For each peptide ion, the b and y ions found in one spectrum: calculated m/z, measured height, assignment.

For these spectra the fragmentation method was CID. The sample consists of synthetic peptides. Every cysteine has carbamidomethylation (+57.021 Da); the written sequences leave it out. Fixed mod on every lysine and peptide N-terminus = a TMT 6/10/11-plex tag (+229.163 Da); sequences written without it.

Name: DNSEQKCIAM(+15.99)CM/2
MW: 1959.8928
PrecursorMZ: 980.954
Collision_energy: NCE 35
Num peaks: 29
310.089 2 y2
345.197 22 b1
457.124 6 y3
459.240 5 b2
528.161 4 y4
546.272 2 b3
580.819 8 b6++
643.800 2 y8++
660.835 30 b7++
675.315 17 b4
708.321 4 y9++
717.377 53 b8++
751.837 3 y10++
752.895 100 b9++
801.276 10 y6
803.373 15 b5
808.859 18 y11++
826.413 42 b10++
906.428 53 b11++
1158.534 7 y7
1160.631 16 b6
1286.593 8 y8
1320.662 3 b7
1415.635 5 y9
1433.746 11 b8
1502.667 1 y10
1504.783 6 b9
1616.710 16 y11
1651.818 2 b10

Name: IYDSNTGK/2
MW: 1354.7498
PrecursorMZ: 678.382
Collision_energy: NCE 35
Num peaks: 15
343.254 21 b1
376.276 21 y1
433.297 13 y2
506.318 15 b2
507.259 2 y7++
534.345 11 y3
621.345 98 b3
648.388 19 y4
708.377 5 b4
735.420 100 y5
822.419 8 b5
850.447 21 y6
923.467 5 b6
980.489 6 b7
1013.510 49 y7

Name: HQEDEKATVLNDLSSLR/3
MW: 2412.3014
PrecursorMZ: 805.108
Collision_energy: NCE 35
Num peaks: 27
367.229 8 b1
462.267 2 y4
495.288 4 b2
575.351 61 y5
613.333 10 b6++
624.330 8 b3
648.851 12 b7++
690.378 18 y6
699.375 16 b8++
739.357 61 b4
748.909 20 b9++
773.462 43 y12++
837.983 75 y13++
862.473 6 b11++
868.400 8 b5
895.497 14 y14++
917.505 14 y8
919.986 100 b12++
960.018 6 y15++
976.528 6 b13++
1016.573 8 y9
1020.044 6 b14++
1024.047 16 y16++
1063.560 2 b15++
1117.621 8 y10
1120.102 22 b16++
1188.658 6 y11

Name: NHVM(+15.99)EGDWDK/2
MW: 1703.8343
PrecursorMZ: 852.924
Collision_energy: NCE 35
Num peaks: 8
376.276 62 y1
481.272 12 b2
580.340 38 b3
677.382 100 y3
792.409 25 y4
1028.467 50 b7
1125.508 12 y7
1329.573 38 b9

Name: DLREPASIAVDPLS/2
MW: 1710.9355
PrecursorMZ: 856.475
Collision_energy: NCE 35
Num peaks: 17
316.187 1 y3
345.197 3 b1
499.777 2 b7++
556.319 2 b8++
591.838 7 b9++
641.372 6 b10++
684.380 1 y13++
698.885 100 b11++
743.425 2 b4
747.412 6 b12++
801.435 2 y8
803.954 17 b13++
1111.631 2 b8
1182.668 1 b9
1281.736 2 b10
1367.753 2 y13
1396.763 4 b11